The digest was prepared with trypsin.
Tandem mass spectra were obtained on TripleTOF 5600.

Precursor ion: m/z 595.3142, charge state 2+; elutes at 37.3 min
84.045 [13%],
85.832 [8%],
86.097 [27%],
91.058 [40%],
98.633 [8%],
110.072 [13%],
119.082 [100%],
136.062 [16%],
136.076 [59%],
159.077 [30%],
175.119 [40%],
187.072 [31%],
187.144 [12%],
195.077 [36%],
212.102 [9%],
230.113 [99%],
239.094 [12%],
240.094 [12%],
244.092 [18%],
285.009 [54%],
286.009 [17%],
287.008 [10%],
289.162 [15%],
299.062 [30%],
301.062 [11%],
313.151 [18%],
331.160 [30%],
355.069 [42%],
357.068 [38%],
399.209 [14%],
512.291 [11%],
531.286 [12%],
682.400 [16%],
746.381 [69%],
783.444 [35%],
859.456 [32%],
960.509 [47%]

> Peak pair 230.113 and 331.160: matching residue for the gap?
Gap: 101.047 | Match: threonine (T) | Residue mass: 101.048

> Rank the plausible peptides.
#1 TQTLSQLENR, 0.99

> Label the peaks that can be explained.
{"y1": 175.119, "y2": 289.162, "y6": 746.381, "y7": 859.456, "y8": 960.509, "b2": 230.113, "b3": 331.160, "b5": 531.286, "b2-H2O": 212.102, "b3-H2O": 313.151, "imm E-H2O": 84.045, "imm L/I": 86.097}
Apparently also in the isolation window: DAGYTAVISHR (2+, m/z 595.30): b2 187.072, b3 244.092, y3 399.209, y4 512.291, y6 682.400, y7 783.444